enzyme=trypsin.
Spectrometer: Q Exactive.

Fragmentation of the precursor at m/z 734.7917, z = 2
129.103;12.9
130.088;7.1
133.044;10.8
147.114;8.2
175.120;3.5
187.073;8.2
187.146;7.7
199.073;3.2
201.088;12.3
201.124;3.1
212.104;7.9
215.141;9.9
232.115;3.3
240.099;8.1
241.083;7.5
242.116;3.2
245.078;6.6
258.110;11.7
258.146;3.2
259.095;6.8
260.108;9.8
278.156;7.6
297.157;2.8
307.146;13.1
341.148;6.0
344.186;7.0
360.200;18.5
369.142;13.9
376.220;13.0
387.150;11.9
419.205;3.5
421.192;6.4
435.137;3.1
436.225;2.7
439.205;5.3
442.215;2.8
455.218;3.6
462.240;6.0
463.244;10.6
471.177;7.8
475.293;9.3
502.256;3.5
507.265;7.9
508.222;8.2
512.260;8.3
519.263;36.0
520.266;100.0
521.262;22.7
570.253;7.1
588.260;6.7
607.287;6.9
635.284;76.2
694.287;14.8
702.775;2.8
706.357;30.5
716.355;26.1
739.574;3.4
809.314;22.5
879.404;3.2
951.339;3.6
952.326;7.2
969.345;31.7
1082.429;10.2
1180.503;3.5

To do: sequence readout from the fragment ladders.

The neutral mass of the precursor (m/z 734.7917, 2+) is 1467.569 Da.

The y-ion series, read from the C-terminus, with a start of 19.018 (water plus a proton):
y1 147.114: +128.096 = K
y2 307.146: +160.032 = C(+57.02)
y3 421.192: +114.046 = N
y4 508.222: +87.030 = S
y 694.287: +186.065 = a mass that would fit W, or A + D, or E + G
y 809.314: +115.027 = a mass that would fit D
y 969.345: +160.031 = C(+57.02)
y 1082.429: +113.084 = L/I
Whole peptide (MH+) minus the last y ion: 386.15 = a gap (residues unknown)

Take a proton (1.007) as the start and read the b series from the N-terminus:
b 187.073: +186.066 = a mass that would fit W, or A + D, or E + G
b 258.110: +71.037 = A
b 387.150: +129.040 = E

Together the steps give (186.066 Da)AELC(cam)(115.027 Da)(186.065 Da)SNC(cam)K, with each open stretch written as its mass. Each L may be isoleucine.

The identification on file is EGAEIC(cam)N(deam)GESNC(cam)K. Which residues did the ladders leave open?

EG accounts for the 186.066 gap (calc. 186.064).
N(deam) accounts for the 115.027 gap (calc. 115.027).
GE accounts for the 186.065 gap (calc. 186.064).
Its calculated mass is 1467.561 Da, and the precursor gives 1467.569.

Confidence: 99%
Marked peaks: 147.114: y1 +K | 307.146: y2 +C(cam) | 421.192: y3 +N | 508.222: y4 +S | 694.287: y6 +GE | 809.314: y7 +N(deam) | 969.345: y8 +C(cam) | 1082.429: y9 +I | 187.073: b2 +EG | 258.110: b3 +A | 387.150: b4 +E | 129.103: y1-H2O | 130.088: y1-NH3 | 951.339: y8-H2O | 952.326: y8-NH3 | 240.099: b3-H2O | 369.142: b4-H2O | 133.044: imm(C(cam))